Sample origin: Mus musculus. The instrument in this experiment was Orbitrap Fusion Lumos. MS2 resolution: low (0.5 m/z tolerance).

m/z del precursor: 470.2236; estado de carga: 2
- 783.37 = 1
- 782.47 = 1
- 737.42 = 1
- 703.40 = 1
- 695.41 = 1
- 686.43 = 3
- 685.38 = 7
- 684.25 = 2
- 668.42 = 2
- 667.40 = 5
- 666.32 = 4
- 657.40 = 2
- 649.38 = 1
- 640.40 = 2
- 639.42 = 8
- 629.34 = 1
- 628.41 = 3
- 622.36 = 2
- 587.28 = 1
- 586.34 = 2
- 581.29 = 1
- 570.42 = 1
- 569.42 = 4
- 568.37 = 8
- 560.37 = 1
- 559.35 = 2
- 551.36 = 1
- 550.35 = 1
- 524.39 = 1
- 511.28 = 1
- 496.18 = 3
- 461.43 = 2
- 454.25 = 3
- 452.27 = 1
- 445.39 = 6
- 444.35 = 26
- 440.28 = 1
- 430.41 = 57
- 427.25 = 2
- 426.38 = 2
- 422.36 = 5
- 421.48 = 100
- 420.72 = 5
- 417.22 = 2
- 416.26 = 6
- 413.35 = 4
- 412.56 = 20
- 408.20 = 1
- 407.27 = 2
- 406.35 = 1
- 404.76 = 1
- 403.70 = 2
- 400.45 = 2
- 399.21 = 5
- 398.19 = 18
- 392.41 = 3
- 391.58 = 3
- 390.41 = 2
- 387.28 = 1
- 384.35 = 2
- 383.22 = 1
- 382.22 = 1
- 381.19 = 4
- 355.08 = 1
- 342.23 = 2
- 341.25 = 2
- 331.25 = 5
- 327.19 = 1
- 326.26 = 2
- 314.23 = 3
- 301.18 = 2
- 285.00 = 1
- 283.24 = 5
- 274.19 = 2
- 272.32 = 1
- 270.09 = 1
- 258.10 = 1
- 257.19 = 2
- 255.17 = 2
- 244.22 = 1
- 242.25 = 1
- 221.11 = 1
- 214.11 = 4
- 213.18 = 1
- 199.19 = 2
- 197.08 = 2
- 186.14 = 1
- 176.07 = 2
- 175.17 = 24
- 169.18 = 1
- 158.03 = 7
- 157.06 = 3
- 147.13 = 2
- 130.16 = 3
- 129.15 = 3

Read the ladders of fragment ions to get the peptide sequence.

A precursor at m/z 470.2236 with charge 2+ means a neutral mass of 938.433 Da.

y series, C-terminal end first, starting from the mass of water plus a proton (19.018):
y1 175.17: +156.15 = R
y ion 331.25: +156.08 = a gap (could be R, or G + V, in either order)
y ion 444.35: +113.10 = L/I
y ion 559.35: +115.00 = D
Remainder from the last y ion to MH+: 380.09 = a gap of unknown composition

The b ions, taken from the N-terminus, build up from a proton (1.007):
b2 214.11: +213.10 = a gap (could be G + R, or N + V, in either order)
b ion 381.19: +167.08 = a gap of unknown composition
b ion 496.18: +114.99 = D
b ion 666.32: +170.14 = a gap (could be A + V, or G + L/I, in either order)
The last b ion falls 255.11 short of MH+ minus water, which corresponds to a gap (could be R + V, in either order)

Given the precursor mass, the b ion at 666.32 and the y ion at 331.25 break bonds that are 57.12 apart: G
Given the precursor mass, the b ion at 666.32 and the y ion at 175.17 break bonds that are 98.96 apart: V

The steps fix [213.10][167.08]DLGVR, where a mass stands for residues that they leave open. L = Leu or Ile.

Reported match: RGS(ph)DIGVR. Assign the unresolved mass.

213.10 = RG (calculated 213.123)
167.08 = S(ph) (calculated 166.998)
The peptide's calculated mass is 938.433 Da.

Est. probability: 0.99
Peak assignments: [(175.17, "y1"), (331.25, "y3"), (444.35, "y4"), (559.35, "y5"), (214.11, "b2"), (381.19, "b3"), (496.18, "b4"), (666.32, "b6"), (314.23, "y3-NH3"), (628.41, "y6-H3PO4"), (685.38, "y7-H3PO4"), (283.24, "b3-H3PO4"), (398.19, "b4-H3PO4"), (568.37, "b6-H3PO4"), (667.40, "b7-H3PO4"), (129.15, "a1"), (421.48, "precursor-H3PO4++"), (382.22, "b3 isotope"), (399.21, "b4-H3PO4 isotope"), (445.39, "y4 isotope"), (560.37, "y5 isotope"), (569.42, "b6-H3PO4 isotope"), (629.34, "y6-H3PO4 isotope"), (668.42, "b7-H3PO4 isotope"), (686.43, "y7-H3PO4 isotope")]